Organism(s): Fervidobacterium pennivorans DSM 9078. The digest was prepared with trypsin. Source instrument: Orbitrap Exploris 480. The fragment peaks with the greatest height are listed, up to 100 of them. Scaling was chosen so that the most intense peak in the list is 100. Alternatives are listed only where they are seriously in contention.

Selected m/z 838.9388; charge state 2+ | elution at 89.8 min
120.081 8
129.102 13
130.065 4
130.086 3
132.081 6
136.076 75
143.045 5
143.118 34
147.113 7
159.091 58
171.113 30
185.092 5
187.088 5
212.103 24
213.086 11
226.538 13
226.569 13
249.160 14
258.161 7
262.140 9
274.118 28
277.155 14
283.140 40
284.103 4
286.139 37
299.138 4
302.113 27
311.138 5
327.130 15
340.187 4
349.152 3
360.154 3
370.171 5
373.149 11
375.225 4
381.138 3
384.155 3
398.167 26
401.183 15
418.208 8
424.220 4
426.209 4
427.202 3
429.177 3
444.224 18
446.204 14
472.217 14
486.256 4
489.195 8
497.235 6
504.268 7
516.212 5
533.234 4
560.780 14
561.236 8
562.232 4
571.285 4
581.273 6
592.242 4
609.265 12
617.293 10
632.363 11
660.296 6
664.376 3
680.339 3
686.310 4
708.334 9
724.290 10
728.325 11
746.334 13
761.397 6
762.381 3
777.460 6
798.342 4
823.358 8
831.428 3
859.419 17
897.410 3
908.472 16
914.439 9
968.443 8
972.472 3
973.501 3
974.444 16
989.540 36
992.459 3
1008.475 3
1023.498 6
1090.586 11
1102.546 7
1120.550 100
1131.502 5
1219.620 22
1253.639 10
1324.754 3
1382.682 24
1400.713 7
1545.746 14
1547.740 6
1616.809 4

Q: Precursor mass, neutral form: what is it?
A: M = (m/z − 1.00728) × 2 = 1675.863 Da.

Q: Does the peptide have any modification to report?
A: Modifications to report: none.

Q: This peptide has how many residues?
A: It has 13 residues.

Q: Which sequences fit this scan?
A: LYFYTPDIVVYQR (99%)

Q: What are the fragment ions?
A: imm. Y at 136.076, y8 at 989.540, b2 at 277.155, a2 at 249.160, y9 at 1090.586, y10 at 1253.639, imm. F at 120.081, y11 at 1400.713, y6 at 777.460, b3 at 424.220, y5 at 664.376
Further peaks fit a co-eluting peptide: VADWVDPNAYYVPDFEKEIDK, charge 3, m/z 838.40; its peaks: y1 at 147.113, b2 at 171.113, y2 at 262.140, b3 at 286.139, y3 at 375.225, b4 at 472.217, y4 at 504.268, b5 at 571.285, y5 at 632.363, b6 at 686.310, y6 at 761.397, b8 at 897.410, y7 at 908.472, b9 at 968.443, y8 at 1023.498, y9 at 1120.550, b10 at 1131.502, y10 at 1219.620, y11 at 1382.682, y12 at 1545.746